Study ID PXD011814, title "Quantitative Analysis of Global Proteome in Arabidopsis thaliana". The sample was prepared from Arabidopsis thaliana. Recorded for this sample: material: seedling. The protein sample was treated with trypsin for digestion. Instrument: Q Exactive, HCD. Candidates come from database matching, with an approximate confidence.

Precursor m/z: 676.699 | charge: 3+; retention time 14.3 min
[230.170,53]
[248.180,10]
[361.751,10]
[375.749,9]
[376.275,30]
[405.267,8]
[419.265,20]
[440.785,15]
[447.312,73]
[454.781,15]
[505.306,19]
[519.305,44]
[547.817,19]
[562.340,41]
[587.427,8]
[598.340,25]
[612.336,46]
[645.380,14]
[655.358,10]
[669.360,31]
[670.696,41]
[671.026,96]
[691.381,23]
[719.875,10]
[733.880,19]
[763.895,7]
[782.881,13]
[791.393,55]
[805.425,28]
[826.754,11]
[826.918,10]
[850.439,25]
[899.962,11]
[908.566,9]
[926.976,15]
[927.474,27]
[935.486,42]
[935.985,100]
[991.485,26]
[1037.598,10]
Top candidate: (+229.16)-K(+229.16)YSAEGENEDAK(+229.16), confident
Modified residues: a TMT 6/10/11-plex tag on the N-terminus, a TMT 6/10/11-plex tag on K1 and a TMT 6/10/11-plex tag on K12; Chemical formula: C79[13C]12H145N18[15N]3O30; Monoisotopic mass: 2027.0780 Da; Bonds covered: 11 of 11; Termini: one end was not made by the enzyme
Peak labels:
[230.170,53] intact tag
[248.180,10] n/a
[361.751,10] n/a
[375.749,9] b2++
[376.275,30] y1
[405.267,8] n/a
[419.265,20] b3++
[440.785,15] n/a
[447.312,73] y2
[454.781,15] b4++
[505.306,19] n/a
[519.305,44] b5++
[547.817,19] b6++
[562.340,41] y3
[587.427,8] b1
[598.340,25] n/a
[612.336,46] b7++
[645.380,14] n/a
[655.358,10] n/a
[669.360,31] b8++
[670.696,41] prec-H2O+++
[671.026,96] prec-NH3+++
[691.381,23] y4
[719.875,10] n/a
[733.880,19] b9++
[763.895,7] n/a
[782.881,13] b10-NH3++
[791.393,55] b10++
[805.425,28] y5
[826.754,11] n/a
[826.918,10] b11++
[850.439,25] n/a
[899.962,11] n/a
[908.566,9] b4
[926.976,15] n/a
[927.474,27] n/a
[935.486,42] n/a
[935.985,100] n/a
[991.485,26] y7
[1037.598,10] b5